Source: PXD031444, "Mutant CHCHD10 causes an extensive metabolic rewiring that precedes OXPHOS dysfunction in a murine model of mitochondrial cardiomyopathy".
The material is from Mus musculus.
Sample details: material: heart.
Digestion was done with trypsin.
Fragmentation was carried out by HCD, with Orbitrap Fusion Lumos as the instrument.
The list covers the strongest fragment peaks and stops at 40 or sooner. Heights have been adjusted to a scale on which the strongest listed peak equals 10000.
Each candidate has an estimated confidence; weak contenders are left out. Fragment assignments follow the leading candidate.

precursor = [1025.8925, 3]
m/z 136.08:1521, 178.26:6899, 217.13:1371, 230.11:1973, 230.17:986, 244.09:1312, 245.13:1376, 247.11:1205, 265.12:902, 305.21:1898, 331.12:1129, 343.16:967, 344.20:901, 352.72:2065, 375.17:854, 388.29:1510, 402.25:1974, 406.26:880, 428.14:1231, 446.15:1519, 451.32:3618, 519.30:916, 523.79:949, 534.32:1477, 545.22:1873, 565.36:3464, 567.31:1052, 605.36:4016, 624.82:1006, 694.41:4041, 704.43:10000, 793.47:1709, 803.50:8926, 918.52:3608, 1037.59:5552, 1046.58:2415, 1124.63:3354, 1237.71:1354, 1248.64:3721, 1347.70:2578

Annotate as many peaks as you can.
451.32 [y1+ +K[TMTpro]], 565.36 [y2+ +N], 694.41 [y3+ +E], 793.47 [y4+ +V], 1037.59 [y6+ +PF], 519.30 [y6++], 1124.63 [y7+ +S], 1237.71 [y8+ +L], 406.26 [b1+ +[TMTpro]-T], 534.32 [b2+ +Q], 605.36 [b3+ +A], 704.43 [b4+ +V], 803.50 [b5+ +V], 918.52 [b6+ +D], 1046.58 [b7+ +Q], 1248.64 [b9+ +SD], 1347.70 [b10+ +V], 217.13 [PF-CO internal], 230.11 [TQ internal], 244.09 [DQ internal], 245.13 [PF internal], 247.11 [YT-H2O internal], 265.12 [YT internal], 331.12 [DQS internal], 343.16 [VDQ internal], 344.20 [PFV internal], 446.15 [DQSD internal], 136.08 [immonium Y], 305.21 [intact tag]

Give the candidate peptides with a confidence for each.
1. [TMTpro]-TQAVVDQSDVYTQVLSPFVENK[TMTpro], 0.99

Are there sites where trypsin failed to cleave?
No missed sites.